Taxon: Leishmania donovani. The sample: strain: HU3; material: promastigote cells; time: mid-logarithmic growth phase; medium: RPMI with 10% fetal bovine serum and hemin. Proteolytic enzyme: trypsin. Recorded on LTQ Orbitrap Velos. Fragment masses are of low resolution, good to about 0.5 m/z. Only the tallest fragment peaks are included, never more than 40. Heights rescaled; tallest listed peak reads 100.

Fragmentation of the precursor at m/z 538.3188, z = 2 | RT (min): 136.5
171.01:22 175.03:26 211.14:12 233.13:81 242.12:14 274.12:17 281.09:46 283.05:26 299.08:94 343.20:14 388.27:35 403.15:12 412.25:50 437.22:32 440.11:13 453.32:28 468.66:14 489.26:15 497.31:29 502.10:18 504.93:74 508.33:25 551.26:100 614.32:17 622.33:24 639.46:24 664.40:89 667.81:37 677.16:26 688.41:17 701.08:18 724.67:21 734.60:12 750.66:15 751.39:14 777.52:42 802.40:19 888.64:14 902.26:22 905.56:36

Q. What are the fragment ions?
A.
- y1, 175.03
- y2, 274.12
- y3, 437.22
- y4, 551.26
- y5, 664.40
- y6, 777.52
- y7, 905.56
- y7^2, 453.32
- b2, 171.01
- b3, 299.08
- b4, 412.25
- b6, 639.46
- b7, 802.40
- b3-H2O, 281.09
- b5-NH3, 508.33
- b6-NH3, 622.33

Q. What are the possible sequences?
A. GIQILNYVR 0.99

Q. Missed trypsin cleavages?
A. Missed sites: 0.

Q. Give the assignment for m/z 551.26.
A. m/z 551.26 corresponds to y4, i.e. the last 4 residues (NYVR), charge 1+.

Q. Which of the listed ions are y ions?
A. y1, y2, y3, y4, y5, y6 and y7.